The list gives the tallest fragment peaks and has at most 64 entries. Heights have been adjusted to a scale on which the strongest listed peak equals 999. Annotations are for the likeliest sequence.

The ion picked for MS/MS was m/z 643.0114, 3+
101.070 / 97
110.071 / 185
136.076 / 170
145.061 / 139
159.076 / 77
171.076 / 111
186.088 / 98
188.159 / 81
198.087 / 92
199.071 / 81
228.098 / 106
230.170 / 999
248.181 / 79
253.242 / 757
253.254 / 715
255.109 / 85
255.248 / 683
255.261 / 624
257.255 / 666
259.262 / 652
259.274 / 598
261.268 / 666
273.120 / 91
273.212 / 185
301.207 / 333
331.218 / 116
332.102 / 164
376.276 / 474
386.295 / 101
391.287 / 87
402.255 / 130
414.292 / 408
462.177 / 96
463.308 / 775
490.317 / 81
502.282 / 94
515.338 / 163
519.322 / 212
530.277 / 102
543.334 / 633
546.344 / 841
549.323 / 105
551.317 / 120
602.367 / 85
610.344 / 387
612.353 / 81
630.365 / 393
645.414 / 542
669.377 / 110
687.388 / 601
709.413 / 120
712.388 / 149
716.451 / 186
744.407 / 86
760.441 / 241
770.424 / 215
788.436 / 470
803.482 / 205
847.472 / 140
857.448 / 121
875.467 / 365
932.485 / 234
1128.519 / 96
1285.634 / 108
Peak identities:
ion	m/z
y1	376.276
y2	463.308
y3	610.344
y4	709.413
b1	301.207
b2	414.292
b3	543.334
b4	630.365
b5	687.388
b6	788.436
b7	875.467
b8	932.485
y3-CH4SO	546.344
y4-CH4SO	645.414
y5-CH4SO	716.451
y6-CH4SO	803.482
b4-H2O	612.353
b5-H2O	669.377
b6-H2O	770.424
a1	273.212
a2	386.295
a3	515.338
a6	760.441
a7	847.472
internal SGQ-H2O	255.109
internal SGQ	273.120
Imm-Q	101.070
tag ion	230.170
Match: (tmt)-AIESGTSGQSAVM(ox)SK(tmt) (firm)
Precursor error: -0.5 ppm
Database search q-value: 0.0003

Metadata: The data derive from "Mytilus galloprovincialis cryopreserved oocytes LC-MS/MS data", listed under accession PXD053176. The sample was prepared from Mytilus galloprovincialis. Conditions of this sample: material: oocytes; multiplexed conditions: seawater control, DMSO 1.5 M, ethylene glycol 1.5 M, each cryoprotectant with flash freezing or monitored slow freezing; fraction: 4. The digesting enzyme was trypsin. Instrument used: LTQ Orbitrap Elite.